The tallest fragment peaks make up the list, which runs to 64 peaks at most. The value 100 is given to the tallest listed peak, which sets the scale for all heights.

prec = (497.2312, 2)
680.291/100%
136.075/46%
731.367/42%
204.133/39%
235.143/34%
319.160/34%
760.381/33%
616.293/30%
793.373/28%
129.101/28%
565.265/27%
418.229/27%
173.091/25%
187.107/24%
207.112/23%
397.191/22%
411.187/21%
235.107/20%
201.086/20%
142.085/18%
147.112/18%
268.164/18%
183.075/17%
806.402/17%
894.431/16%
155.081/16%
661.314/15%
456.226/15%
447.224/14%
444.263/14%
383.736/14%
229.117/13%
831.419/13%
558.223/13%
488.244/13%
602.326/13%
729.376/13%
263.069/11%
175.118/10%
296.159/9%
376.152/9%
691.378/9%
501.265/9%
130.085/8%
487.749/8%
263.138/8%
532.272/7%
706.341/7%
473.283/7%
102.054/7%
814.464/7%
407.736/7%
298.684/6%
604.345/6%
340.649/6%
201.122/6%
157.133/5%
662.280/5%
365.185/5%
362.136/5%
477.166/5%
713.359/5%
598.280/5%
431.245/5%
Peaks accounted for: 680.29 (y6); 204.13 (y2); 319.16 (y3); 616.29 (y6-CH4SO); 793.37 (y7); 129.10 (y1-H2O); 565.27 (y5); 418.23 (y4); 173.09 (a2); 187.11 (y2-NH3); 397.19 (y7++); 411.19 (b4-H2O); 201.09 (b2); 147.11 (y1); 183.08 (b2-H2O); 229.12 (int(ID)); 558.22 (b5-H2O); 729.38 (y7-CH4SO); 263.07 (int(DM[Oxidation])); 296.16 (b3-H2O); 376.15 (int(IDM[Oxidation])); 501.27 (y5-CH4SO); 130.09 (y1-NH3); 102.05 (a1); 340.65 (y6++); 201.12 (int(ID-CO)); 662.28 (y6-H2O); 362.14 (int(DM[Oxidation]V)); 477.17 (int(DM[Oxidation]VD))
Peptide call: EAIDM[Oxidation]VDGK
Probability: 99%
Could also be: -
PTMs: oxidation on M5 | Precursor error: -0.6 ppm | Intensity explained: 54% | Bonds covered: 7 of 8 | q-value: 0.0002 | Residues the ladder does not order: E1-A2

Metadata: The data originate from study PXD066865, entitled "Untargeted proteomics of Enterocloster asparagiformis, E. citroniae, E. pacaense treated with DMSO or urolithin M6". The peptides result from digestion with trypsin. Recorded on Orbitrap Fusion.